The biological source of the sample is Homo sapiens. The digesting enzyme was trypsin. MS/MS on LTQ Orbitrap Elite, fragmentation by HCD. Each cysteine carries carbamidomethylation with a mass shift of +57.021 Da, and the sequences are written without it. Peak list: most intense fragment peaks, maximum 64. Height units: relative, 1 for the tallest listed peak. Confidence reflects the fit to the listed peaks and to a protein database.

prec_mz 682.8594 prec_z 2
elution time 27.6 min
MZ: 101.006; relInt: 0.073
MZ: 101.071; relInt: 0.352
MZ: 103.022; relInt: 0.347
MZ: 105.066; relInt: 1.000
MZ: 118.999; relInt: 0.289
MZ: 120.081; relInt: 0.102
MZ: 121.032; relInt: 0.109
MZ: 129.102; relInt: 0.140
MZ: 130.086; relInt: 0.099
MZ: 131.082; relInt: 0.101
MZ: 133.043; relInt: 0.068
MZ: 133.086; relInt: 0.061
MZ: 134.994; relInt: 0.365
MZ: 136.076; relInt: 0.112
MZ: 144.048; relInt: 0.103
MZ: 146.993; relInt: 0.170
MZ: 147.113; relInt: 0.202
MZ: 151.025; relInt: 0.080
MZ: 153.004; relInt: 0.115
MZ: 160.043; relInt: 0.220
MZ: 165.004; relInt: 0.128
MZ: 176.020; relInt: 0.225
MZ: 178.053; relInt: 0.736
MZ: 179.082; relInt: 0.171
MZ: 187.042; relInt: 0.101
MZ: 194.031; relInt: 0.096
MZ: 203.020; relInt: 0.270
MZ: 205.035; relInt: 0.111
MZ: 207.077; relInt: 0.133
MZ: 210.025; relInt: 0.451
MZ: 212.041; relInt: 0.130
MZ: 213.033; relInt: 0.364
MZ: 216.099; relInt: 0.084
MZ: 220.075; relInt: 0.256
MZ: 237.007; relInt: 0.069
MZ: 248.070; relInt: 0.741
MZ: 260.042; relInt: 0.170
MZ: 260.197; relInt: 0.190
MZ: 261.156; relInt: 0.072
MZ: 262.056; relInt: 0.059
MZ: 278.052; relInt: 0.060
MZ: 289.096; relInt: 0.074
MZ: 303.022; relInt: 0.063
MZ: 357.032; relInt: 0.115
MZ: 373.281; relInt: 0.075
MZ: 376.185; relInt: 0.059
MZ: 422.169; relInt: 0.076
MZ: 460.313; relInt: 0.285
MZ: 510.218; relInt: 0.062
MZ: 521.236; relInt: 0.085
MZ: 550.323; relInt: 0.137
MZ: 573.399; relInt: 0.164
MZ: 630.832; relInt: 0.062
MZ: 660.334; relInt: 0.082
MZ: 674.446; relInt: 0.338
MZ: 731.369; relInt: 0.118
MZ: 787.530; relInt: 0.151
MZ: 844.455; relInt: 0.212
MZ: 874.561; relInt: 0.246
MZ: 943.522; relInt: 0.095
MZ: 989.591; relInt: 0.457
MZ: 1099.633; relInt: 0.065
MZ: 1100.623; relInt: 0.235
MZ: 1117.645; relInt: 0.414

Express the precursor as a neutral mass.
The neutral mass is 1363.704 Da, from (m/z − 1.00728) × 2.

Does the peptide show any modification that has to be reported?
No modification to report.

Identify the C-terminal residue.
Lysine, written K.

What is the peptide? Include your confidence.
SCQDSLTLSLLK
Chance of being right: 0.99

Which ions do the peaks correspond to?
immonium Q = 101.071, y1-H2O = 129.102, y1-NH3 = 130.086, immonium C(cam) = 133.043, y1 = 147.113, a2 = 220.075, b2 = 248.070, y2 = 260.197, y3 = 373.281, y4 = 460.313, y10-H2O++ = 550.323, y5 = 573.399, y11-NH3++ = 630.832, y6 = 674.446, y7 = 787.530, y8 = 874.561, y9 = 989.591, y10-H2O = 1099.633, y10-NH3 = 1100.623, y10 = 1117.645

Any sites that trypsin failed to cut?
No missed sites.

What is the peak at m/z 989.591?
Assignment for m/z 989.591: y9, i.e. the last 9 residues (DSLTLSLLK), charge 1+.

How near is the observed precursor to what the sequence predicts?
Compared with the calculated m/z (682.8581), the error amounts to +1.9 ppm.